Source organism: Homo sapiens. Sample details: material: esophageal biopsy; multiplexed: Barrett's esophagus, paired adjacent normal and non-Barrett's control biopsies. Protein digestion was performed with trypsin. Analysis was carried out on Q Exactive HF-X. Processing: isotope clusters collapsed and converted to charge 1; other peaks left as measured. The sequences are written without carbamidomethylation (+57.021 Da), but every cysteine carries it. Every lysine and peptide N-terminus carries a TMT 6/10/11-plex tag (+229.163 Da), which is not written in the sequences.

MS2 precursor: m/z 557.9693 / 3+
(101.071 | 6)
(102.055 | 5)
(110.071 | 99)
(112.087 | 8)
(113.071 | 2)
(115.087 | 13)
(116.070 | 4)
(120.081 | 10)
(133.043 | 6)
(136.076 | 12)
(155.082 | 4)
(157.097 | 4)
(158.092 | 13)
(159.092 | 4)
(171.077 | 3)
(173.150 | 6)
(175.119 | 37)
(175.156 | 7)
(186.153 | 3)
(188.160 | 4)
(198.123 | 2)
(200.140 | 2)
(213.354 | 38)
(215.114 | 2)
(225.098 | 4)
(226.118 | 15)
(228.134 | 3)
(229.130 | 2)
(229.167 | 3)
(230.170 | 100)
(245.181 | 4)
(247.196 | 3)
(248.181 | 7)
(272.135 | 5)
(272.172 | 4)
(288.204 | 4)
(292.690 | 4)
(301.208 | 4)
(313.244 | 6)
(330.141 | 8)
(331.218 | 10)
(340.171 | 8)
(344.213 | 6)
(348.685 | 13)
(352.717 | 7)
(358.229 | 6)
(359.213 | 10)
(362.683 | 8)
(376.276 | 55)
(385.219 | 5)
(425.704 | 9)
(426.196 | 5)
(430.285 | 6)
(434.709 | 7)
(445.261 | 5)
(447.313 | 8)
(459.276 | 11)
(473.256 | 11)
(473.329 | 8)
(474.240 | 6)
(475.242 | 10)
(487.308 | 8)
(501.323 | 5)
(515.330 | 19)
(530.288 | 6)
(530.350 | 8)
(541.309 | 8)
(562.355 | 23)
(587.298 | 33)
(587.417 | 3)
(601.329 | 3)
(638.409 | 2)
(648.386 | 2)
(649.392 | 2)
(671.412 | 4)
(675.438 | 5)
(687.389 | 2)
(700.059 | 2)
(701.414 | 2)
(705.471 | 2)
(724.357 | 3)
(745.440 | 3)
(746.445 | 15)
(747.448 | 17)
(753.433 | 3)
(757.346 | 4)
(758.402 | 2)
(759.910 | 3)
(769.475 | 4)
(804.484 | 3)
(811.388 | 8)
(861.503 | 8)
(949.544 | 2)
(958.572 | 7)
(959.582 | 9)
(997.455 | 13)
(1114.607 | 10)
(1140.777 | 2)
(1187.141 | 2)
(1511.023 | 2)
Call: NENHSGELWK [firm]
Mods: only the fixed ones
Theoretical neutral mass: 1670.8782 Da
Precursor mass error: +4.7 ppm
From protein: Scaffold protein ILK (ILK, Q13418)
Organism: Homo sapiens
Fragment assignments: 230.170 cleaved tag, 110.071 imm(H), 376.276 y1, 587.298 b3, 562.355 y2, 997.455 b7, 473.256 b2, 425.704 b6-H2O 2+, 811.388 b5, 362.683 b4 2+, 861.503 y5, 434.709 b6 2+, 344.213 b1, 675.438 y3, 102.055 imm(E), 426.196 b6-NH3 2+, 445.261 a2, 159.092 imm(W), 724.357 b4, 804.484 y4